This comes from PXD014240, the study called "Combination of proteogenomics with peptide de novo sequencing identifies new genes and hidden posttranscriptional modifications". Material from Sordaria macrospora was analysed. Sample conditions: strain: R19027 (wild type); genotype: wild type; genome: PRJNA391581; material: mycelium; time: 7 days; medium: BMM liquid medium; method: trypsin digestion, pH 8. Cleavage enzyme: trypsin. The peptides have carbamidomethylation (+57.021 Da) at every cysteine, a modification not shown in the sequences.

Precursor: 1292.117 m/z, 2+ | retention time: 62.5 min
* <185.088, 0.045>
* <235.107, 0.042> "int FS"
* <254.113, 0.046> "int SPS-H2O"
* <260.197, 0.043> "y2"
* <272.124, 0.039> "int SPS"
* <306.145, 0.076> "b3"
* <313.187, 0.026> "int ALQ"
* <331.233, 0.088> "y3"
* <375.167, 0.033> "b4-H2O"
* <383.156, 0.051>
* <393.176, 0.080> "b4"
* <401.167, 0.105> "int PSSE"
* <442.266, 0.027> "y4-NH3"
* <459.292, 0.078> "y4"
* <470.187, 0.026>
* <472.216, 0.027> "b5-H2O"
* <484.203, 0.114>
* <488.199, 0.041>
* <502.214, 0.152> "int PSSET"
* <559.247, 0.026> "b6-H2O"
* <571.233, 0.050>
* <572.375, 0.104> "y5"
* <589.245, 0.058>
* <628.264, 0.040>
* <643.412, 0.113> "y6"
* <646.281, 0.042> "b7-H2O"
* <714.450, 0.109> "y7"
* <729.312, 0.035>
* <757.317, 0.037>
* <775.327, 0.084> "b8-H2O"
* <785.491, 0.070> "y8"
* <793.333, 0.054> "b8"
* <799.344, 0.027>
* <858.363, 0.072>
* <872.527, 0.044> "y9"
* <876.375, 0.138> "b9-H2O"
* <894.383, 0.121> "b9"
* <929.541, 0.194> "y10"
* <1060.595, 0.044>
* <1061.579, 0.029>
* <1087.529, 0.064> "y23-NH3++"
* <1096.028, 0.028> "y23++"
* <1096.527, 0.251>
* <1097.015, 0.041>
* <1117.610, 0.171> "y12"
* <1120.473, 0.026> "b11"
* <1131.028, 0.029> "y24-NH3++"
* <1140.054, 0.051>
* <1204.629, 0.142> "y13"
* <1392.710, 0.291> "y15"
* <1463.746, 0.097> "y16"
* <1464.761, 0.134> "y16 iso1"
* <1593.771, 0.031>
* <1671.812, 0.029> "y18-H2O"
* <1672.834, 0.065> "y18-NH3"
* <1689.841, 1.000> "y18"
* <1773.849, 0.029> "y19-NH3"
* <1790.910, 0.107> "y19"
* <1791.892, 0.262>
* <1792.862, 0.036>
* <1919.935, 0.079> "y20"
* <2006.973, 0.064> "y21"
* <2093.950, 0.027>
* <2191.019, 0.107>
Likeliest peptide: SAFSPSSETPEATSSGMGSAAALQALK, high
Modified residues: none
Molecular formula: C108H175N29O42S
Matched intensity: 75%
Observed mass: 2582.219 Da
Order not fixed by the main ion series: S1-F3, P5-S6, P10-E11, T13-S14, G16-M17, L26-K27